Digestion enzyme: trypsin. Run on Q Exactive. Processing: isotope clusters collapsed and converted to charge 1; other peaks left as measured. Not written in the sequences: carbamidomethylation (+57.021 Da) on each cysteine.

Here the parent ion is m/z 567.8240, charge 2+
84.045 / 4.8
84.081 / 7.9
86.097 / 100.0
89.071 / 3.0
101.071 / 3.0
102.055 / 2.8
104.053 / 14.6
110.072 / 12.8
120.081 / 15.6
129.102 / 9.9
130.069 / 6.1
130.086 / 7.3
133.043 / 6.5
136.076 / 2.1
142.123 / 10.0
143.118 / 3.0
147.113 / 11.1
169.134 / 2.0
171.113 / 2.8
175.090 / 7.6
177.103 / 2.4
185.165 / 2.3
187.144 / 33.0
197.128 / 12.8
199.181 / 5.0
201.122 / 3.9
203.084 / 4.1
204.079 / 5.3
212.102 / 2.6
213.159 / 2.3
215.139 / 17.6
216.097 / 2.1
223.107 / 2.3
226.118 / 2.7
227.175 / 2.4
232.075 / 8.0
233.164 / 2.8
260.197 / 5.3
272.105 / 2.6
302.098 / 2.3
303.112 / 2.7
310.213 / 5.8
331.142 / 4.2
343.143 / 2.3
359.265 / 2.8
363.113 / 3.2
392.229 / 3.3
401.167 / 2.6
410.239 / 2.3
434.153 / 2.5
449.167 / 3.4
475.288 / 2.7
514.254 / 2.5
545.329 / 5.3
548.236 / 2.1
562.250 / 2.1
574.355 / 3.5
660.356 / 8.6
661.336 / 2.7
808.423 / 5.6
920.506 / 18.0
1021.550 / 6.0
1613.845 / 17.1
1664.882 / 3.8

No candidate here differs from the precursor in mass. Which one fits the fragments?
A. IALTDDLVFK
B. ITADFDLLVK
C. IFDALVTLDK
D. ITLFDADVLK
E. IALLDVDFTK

D

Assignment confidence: 99%
What each peak is:
  147.11 y1
  260.20 y2
  359.27 y3
  545.33 y5
  660.36 y6
  920.51 y8
  1021.55 y9
  215.14 b2
  475.29 b4
  129.10 y1-H2O
  130.09 y1-NH3
  197.13 b2-H2O
  310.21 b3-H2O
  187.14 a2
  185.17 internal VL-CO
  213.16 internal VL
  302.10 internal DAD
  401.17 internal DADV
  449.17 internal FDAD
  84.08 imm. K-NH3
  86.10 imm. L/I
  120.08 imm. F